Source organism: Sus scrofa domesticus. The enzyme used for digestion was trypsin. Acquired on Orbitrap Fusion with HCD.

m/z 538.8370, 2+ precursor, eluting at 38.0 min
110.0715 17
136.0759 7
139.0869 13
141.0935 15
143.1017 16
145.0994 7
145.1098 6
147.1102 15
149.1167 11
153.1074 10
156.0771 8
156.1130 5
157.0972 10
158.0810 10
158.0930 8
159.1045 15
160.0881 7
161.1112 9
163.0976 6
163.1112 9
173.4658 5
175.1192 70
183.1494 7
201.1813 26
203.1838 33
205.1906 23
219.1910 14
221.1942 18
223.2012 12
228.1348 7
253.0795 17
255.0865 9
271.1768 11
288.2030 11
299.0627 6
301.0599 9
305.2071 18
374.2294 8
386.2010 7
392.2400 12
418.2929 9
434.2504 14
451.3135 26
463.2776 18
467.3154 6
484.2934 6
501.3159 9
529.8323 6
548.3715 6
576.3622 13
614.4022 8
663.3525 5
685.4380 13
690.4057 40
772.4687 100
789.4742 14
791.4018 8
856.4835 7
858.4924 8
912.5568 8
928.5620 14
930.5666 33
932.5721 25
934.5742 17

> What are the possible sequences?
(+304.21)-SALNVLR - very high

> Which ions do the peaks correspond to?
y1-NH3	158.0930
y1	175.1192
y2-NH3	271.1768
y2	288.2030
b1	392.2400
b2	463.2776
y4-NH3	484.2934
y4	501.3159
precursor-H2O²⁺	529.8323
a3	548.3715
b3	576.3622
y5	614.4022
y6	685.4380
b4	690.4057
b5	789.4742

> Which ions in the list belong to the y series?
y1, y2, y4, y5 and y6.

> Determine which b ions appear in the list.
b1, b2, b3, b4 and b5.